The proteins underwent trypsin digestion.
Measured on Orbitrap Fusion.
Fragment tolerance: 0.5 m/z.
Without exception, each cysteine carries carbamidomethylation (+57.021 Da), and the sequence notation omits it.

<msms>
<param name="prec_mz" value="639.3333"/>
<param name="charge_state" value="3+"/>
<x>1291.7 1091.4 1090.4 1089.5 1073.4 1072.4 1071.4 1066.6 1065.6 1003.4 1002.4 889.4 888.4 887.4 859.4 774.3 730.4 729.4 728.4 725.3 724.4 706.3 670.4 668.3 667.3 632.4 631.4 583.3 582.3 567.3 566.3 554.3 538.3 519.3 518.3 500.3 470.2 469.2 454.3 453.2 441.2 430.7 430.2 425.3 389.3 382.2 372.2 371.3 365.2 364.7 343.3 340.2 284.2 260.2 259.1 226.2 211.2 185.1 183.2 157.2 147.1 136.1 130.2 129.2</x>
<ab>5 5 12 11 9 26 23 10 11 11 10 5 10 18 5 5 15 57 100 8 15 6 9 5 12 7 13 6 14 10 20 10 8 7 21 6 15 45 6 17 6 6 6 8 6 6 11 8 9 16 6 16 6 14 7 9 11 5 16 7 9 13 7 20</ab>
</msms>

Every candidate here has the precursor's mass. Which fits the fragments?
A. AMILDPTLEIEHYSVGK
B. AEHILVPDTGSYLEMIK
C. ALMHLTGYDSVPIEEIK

C fits best.

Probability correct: 0.99
Explained peaks: 147.1 [y1], 260.2 [y2], 389.3 [y3], 518.3 [y4], 631.4 [y5], 728.4 [y6], 364.7 [y6 2+], 185.1 [b2], 453.2 [b4], 566.3 [b5], 667.3 [b6], 724.4 [b7], 887.4 [b8], 1002.4 [b9], 1089.5 [b10], 129.2 [y1-H2O], 371.3 [y3-H2O], 372.2 [y3-NH3], 500.3 [y4-H2O], 706.3 [b7-H2O], 157.2 [a2], 425.3 [a4], 538.3 [a5], 136.1 [immonium Y], 454.3 [b4 M+1], 519.3 [y4 M+1], 567.3 [b5 M+1], 632.4 [y5 M+1], 668.3 [b6 M+1], 725.3 [b7 M+1], 729.4 [y6 M+1], 888.4 [b8 M+1]